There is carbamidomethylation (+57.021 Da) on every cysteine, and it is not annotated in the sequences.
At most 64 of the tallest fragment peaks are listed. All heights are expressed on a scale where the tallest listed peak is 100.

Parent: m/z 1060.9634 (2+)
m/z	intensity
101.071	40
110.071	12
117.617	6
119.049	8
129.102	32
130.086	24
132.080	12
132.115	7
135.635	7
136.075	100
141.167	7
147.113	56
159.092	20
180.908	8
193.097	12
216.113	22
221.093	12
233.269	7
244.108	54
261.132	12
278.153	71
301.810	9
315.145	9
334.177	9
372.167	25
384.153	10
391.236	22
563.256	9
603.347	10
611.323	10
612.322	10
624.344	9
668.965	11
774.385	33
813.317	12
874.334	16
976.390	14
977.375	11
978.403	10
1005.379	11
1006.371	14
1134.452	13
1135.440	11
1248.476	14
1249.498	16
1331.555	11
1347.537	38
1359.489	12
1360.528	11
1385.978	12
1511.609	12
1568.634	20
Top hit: GWQYSDHMENVYGYLMK, very high, 99%
PTMs: none | Chemical formula: C96H133N23O28S2 | Monoisotopic mass: 2119.9132 Da | Mass error: -0.4 ppm | Measured neutral mass: 2119.912 Da | Stretches of unproven order: G1-W2, Y4-M8, E9-N10, G13-Y14
Labelled peaks:
101.071	40	immonium Q
110.071	12	immonium H
117.617	6	?
119.049	8	?
129.102	32	y1-H2O
130.086	24	y1-NH3
132.080	12	?
132.115	7	?
135.635	7	?
136.075	100	immonium Y
141.167	7	?
147.113	56	y1
159.092	20	immonium W
180.908	8	?
193.097	12	YG-CO internal
216.113	22	a2
221.093	12	YG internal
233.269	7	?
244.108	54	b2
261.132	12	?
278.153	71	y2
301.810	9	?
315.145	9	WQ internal
334.177	9	GYL internal
372.167	25	b3
384.153	10	YGY internal
391.236	22	y3
563.256	9	?
603.347	10	?
611.323	10	y5
612.322	10	?
624.344	9	?
668.965	11	?
774.385	33	y6
813.317	12	?
874.334	16	?
976.390	14	?
977.375	11	?
978.403	10	?
1005.379	11	b8
1006.371	14	?
1134.452	13	?
1135.440	11	?
1248.476	14	b10
1249.498	16	?
1331.555	11	?
1347.537	38	b11
1359.489	12	?
1360.528	11	?
1385.978	12	?
1511.609	12	?
1568.634	20	?

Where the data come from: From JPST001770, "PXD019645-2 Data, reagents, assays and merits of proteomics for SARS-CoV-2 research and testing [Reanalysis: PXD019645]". Proteolysis: trypsin. The instrument used was Orbitrap Fusion Lumos.